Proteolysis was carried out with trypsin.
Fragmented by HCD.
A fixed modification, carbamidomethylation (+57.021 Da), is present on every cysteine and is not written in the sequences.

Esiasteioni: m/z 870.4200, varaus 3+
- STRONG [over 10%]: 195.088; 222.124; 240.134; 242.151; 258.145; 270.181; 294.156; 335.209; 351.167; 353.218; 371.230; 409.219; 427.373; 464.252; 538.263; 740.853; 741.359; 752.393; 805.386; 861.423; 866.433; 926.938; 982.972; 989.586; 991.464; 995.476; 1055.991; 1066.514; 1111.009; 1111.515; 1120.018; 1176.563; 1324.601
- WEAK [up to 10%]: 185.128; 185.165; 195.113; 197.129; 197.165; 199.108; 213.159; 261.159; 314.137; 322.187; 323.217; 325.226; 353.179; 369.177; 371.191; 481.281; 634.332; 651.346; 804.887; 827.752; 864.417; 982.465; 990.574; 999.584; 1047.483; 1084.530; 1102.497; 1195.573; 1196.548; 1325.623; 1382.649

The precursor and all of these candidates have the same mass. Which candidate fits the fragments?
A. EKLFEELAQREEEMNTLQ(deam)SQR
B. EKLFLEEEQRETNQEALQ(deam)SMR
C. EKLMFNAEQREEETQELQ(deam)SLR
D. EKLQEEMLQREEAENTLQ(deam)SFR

Best fit: D
Matched fragment ions of the b and y series: 4 for A, 4 for B, 4 for C and 20 for D.

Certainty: 0.99
What each peak is: 240.134 -> b2-H2O+; 242.151 -> internal LQ; 258.145 -> b2+; 322.187 -> y2+; 353.179 -> internal LQE-H2O; 353.218 -> b3-H2O+; 371.191 -> internal LQE; 371.230 -> b3+; 409.219 -> y3+; 481.281 -> b4-H2O+; 538.263 -> y4+; 651.346 -> y5+; 740.853 -> y12++; 741.359 -> y12++ M+1; 752.393 -> y6+; 804.887 -> y13++; 861.423 -> y14++; 864.417 -> precursor-H2O+++; 866.433 -> y7+; 926.938 -> y15++; 982.465 -> y16-H2O++; 982.972 -> y16-H2O++ M+1; 991.464 -> y16++; 995.476 -> y8+; 1047.483 -> y17-NH3++; 1055.991 -> y17++; 1066.514 -> y9+; 1111.009 -> y18-H2O++; 1111.515 -> y18-NH3++; 1120.018 -> y18++; 1176.563 -> y19++; 1195.573 -> y10+; 1324.601 -> y11+